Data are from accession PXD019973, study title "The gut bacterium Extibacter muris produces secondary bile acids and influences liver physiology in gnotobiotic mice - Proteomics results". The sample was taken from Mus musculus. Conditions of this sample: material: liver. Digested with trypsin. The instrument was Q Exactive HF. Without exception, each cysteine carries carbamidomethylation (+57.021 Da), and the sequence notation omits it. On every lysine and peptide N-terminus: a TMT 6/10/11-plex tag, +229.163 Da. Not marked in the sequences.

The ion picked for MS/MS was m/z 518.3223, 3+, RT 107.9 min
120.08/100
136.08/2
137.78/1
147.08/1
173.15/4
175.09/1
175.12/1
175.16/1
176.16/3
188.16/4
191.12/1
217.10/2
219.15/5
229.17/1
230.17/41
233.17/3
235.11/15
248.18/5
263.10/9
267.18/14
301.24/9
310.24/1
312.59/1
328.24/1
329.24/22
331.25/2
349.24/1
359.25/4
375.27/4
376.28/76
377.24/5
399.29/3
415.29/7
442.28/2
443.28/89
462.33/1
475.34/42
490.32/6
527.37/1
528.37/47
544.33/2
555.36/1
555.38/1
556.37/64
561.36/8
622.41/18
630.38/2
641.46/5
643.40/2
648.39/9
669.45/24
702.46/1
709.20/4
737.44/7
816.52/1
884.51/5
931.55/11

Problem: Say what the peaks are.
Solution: y_1 +K (376.28); y_2 +V (475.34); y_3 +F (622.41); y_4 +D (737.44); y_5 +F (884.51); b_1 +V (329.24); b_2 +N (443.28); b_3 +I (556.37); b_4 +L (669.45); b_5 +F (816.52); b_6 +D (931.55); y_1-17 (359.25); a_1 (301.24); a_2 (415.29); a_3 (528.37); a_4 (641.46); FD-28 internal (235.11); FD internal (263.10); imm. F (120.08); whole tag (230.17)

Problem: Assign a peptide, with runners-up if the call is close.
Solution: VNILFDFVK - 0.99

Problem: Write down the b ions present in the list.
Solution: b1, b2, b3, b4, b5 and b6.